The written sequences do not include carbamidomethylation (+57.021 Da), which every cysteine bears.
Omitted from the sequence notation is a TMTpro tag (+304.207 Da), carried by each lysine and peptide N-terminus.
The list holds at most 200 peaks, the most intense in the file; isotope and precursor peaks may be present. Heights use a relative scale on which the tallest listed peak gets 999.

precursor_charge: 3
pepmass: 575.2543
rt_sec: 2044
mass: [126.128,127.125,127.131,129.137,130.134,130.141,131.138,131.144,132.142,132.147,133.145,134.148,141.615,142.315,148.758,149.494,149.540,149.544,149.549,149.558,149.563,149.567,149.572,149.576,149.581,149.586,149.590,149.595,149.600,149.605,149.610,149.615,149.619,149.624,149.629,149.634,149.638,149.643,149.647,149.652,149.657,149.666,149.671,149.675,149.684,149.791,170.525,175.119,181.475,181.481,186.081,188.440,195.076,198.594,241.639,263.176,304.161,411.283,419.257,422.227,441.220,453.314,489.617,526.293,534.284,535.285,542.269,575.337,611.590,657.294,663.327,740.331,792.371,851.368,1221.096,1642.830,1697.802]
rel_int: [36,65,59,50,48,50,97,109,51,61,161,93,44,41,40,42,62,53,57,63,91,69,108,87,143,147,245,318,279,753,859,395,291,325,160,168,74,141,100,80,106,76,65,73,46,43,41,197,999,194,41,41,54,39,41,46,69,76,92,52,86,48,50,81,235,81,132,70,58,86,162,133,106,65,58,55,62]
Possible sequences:
1. NDEEQM[+15.9949]DTHER | high
Chemical formula: C61[13C]7H107N19[15N]2O29S
Precursor mass error: -1.7 ppm
Share of listed intensity explained: 22%
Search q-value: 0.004
Order not shown by the fragments: Q5-M6
Ion assignments: 126.128 = reporter, 127.125 = reporter, 127.131 = reporter, 129.137 = reporter, 130.134 = reporter, 130.141 = reporter, 131.138 = reporter, 131.144 = reporter, 132.142 = reporter, 132.147 = reporter, 133.145 = reporter, 134.148 = reporter, 175.119 = y1, 304.161 = y2, 419.257 = b1, 441.220 = y3, 534.284 = b2, 535.285 = b2 isotope, 542.269 = y4, 657.294 = y5, 663.327 = b3, 740.331 = y6-CH4SO, 792.371 = b4

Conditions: Species listed for the study: Homo sapiens and Mus musculus. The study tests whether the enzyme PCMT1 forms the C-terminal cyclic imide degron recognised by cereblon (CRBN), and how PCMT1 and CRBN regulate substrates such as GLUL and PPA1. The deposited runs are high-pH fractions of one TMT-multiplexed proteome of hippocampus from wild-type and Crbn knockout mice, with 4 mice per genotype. Protease for the digest: trypsin. The spectra come from Orbitrap Eclipse, and fragmentation was by HCD.